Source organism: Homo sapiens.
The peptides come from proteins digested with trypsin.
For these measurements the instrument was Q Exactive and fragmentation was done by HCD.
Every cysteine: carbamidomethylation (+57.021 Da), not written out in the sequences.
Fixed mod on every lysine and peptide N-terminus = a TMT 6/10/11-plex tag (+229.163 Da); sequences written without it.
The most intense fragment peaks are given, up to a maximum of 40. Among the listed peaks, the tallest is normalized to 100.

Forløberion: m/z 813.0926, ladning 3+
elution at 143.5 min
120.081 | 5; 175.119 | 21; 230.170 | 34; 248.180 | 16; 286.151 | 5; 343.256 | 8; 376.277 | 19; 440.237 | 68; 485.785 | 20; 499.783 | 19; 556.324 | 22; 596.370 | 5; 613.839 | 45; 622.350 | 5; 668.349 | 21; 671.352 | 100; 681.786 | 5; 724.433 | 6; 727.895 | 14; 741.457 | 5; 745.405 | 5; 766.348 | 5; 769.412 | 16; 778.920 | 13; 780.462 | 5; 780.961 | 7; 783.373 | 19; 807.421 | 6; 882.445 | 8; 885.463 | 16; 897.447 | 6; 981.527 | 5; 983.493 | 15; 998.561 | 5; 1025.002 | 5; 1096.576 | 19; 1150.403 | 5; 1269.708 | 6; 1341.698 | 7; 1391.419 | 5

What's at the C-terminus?
Arginine (R).

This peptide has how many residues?
18 residues in total.

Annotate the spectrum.
175.12 (y1+), 440.24 (y3+), 668.35 (y5+), 783.37 (y6+), 882.45 (y7+), 983.49 (y8+), 1096.58 (y9+), 741.46 (b4+), 998.56 (b6+), 499.78 (b6++), 556.32 (b7++), 613.84 (b8++), 1341.70 (b9+), 671.35 (b9++), 727.90 (b10++), 885.46 (b13++), 286.15 (y2-NH3+), 766.35 (y6-NH3+), 596.37 (b3-NH3+), 724.43 (b4-NH3+), 981.53 (b6-NH3+), 769.41 (b11-H2O++), 807.42 (precursor-NH3+++), 230.17 (intact tag)

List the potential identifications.
NRLQQELDDLTVDLDHQR (prob. 99%)